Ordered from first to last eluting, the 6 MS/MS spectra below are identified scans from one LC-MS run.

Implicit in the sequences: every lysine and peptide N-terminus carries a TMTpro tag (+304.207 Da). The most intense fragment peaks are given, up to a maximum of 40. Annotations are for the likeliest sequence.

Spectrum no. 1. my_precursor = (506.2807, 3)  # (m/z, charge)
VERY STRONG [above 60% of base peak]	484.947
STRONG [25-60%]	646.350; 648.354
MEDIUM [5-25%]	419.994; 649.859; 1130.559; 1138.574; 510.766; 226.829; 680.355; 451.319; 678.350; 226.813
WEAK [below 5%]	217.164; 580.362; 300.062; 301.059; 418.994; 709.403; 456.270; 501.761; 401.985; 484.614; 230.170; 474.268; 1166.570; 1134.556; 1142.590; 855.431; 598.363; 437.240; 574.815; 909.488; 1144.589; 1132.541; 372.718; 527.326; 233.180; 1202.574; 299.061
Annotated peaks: 451.319 = y1 +K, 580.362 = y2 +E, 709.403 = y3 +E, 909.488 = y5 +AE, 484.947 = precursor-CH4SO 3+
Match: RM(ox)AEEEK
Est. probability: 0.90
Modifications: oxidation on M2
Molecular formula: C51[13C]14H111N13[15N]4O21S
Explained intensity: 36%
Order taken from the database: R1-M2, A3-E4

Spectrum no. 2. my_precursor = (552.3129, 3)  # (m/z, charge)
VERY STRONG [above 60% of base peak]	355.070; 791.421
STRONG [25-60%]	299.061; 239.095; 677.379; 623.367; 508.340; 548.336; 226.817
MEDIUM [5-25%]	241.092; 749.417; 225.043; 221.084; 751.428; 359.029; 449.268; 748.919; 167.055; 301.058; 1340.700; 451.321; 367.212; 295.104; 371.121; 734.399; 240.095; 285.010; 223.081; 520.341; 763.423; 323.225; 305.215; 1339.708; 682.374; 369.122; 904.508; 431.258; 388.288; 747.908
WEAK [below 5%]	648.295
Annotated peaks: 451.321 = y1 +K, 508.340 = y2 +G, 623.367 = y3 +D, 751.428 = y4 +Q, 449.268 = b2 +GS, 548.336 = b3 +V, 677.379 = b4 +E, 791.421 = b5 +N, 904.508 = b6 +I, 734.399 = y4-NH3, 367.212 = y4-H2O 2+, 431.258 = b2-H2O, 520.341 = a3, 763.423 = a5, 305.215 = intact tag
Match: GSVENIQDGK
Est. probability: 0.99
Modifications: only the fixed ones
Molecular formula: C58[13C]14H121N15[15N]4O24
Explained intensity: 43%
Order taken from the database: G1-S2

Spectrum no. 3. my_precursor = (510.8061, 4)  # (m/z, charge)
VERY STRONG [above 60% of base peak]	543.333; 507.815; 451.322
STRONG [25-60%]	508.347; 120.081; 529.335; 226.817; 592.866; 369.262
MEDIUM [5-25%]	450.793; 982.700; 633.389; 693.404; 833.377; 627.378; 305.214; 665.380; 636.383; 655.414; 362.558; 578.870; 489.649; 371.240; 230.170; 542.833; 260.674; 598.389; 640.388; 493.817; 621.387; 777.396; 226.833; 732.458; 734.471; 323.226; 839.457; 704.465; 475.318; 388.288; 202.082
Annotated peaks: 451.322 = y1 +K, 655.414 = y3 +FG, 369.262 = b1 2+ +K, 450.793 = b2 2+ +Y, 507.815 = b3 2+ +N, 543.333 = b4 2+ +A, 592.866 = b5 2+ +V, 636.383 = b6 2+ +S, 693.404 = b7 2+ +N, 839.457 = y5-NH3, 627.378 = b6-H2O 2+, 202.082 = int SN, 120.081 = Imm-F, 305.214 = intact tag
Match: KYNAVSNFGK
Est. probability: 0.99
Modifications: only the fixed ones
Molecular formula: C75[13C]21H153N17[15N]6O24
Explained intensity: 55%
Order taken from the database: F8-G9

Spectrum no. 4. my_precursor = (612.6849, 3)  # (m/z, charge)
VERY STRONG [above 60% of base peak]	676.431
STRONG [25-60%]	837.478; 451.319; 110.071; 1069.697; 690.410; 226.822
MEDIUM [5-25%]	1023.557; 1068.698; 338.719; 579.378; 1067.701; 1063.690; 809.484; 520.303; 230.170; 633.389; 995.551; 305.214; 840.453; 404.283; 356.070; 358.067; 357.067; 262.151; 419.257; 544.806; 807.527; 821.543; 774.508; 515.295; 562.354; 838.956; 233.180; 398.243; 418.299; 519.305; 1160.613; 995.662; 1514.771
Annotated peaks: 451.319 = y1 +K, 579.378 = y2 +Q, 676.431 = y3 +P, 338.719 = y3 2+, 419.257 = b1 +N, 520.303 = b2 +T, 633.389 = b3 +L, 690.410 = b4 +G, 837.478 = b5 +F, 1023.557 = b6 +W, 1160.613 = b7 +H, 562.354 = y2-NH3, 809.484 = a5, 110.071 = Imm-H, 305.214 = intact tag
Match: NTLGFWHPQK
Est. probability: 0.99
Modifications: only the fixed ones
Molecular formula: C74[13C]14H132N18[15N]4O20
Explained intensity: 59%
Order taken from the database: none

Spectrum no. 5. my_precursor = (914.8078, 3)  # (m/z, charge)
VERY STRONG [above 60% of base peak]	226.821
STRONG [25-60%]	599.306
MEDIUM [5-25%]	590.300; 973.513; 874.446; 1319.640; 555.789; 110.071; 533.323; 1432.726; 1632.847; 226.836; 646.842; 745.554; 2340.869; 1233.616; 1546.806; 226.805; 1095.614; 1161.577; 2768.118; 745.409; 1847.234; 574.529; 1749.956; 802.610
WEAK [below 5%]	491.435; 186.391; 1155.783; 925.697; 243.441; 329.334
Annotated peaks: 1161.577 = y10, 1319.640 = y12 +SA, 1432.726 = y13 +I, 1632.847 = y15 +SI, 533.323 = b2 +EV, 745.409 = b4 +PD, 874.446 = b5 +E, 973.513 = b6 +V, 555.789 = b7 2+ +H, 599.306 = b8 2+ +S, 590.300 = b8-H2O 2+, 646.842 = b9-H2O 2+, 110.071 = Imm-H
Match: EVPDEVHSIISATNEAVTEEIR
Est. probability: 0.90
Modifications: only the fixed ones
Molecular formula: C111[13C]7H193N29[15N]2O43
Explained intensity: 51%
Order taken from the database: E1-V2, P3-D4, S11-A12, T13-R22

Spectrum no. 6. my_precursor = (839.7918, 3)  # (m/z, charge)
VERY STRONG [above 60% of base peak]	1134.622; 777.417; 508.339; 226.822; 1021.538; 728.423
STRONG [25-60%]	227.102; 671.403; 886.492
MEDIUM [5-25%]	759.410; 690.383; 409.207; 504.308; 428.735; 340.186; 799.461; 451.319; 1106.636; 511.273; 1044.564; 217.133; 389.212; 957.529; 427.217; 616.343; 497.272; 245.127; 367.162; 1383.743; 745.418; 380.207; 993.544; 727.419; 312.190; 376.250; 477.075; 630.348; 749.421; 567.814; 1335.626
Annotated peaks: 451.319 = y1 +K, 508.339 = y2 +G, 671.403 = y3 +Y, 728.423 = y4 +G, 799.461 = y5 +A, 886.492 = y6 +S, 957.529 = y7 +A, 1044.564 = y8 +S, 1383.743 = y11 +PEL, 376.250 = b1 +A, 504.308 = b2 +Q, 690.383 = b3 +W, 777.417 = b4 +S, 1021.538 = b6 +PF, 1134.622 = b7 +L, 759.410 = b4-H2O, 749.421 = a4, 993.544 = a6, 217.133 = int PF-CO, 227.102 = int PE, 245.127 = int PF, 340.186 = int LPE, 427.217 = int PELS
Match: AQWSPFLPELSASAGYGK
Est. probability: 0.99
Modifications: only the fixed ones
Molecular formula: C105[13C]14H179N23[15N]4O32
Explained intensity: 75%
Order taken from the database: P5-F6, P8-L10

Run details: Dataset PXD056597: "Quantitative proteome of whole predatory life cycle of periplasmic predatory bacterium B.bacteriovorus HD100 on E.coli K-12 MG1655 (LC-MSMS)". The sample originates from Bdellovibrio bacteriovorus HD100. Experimental condition: strain: HD100 and K-12 MG1655; material: cell pellet; genotype: wild type; medium: Ca/HEPES buffer. Digested with trypsin. Spectra were acquired on Orbitrap Fusion Lumos.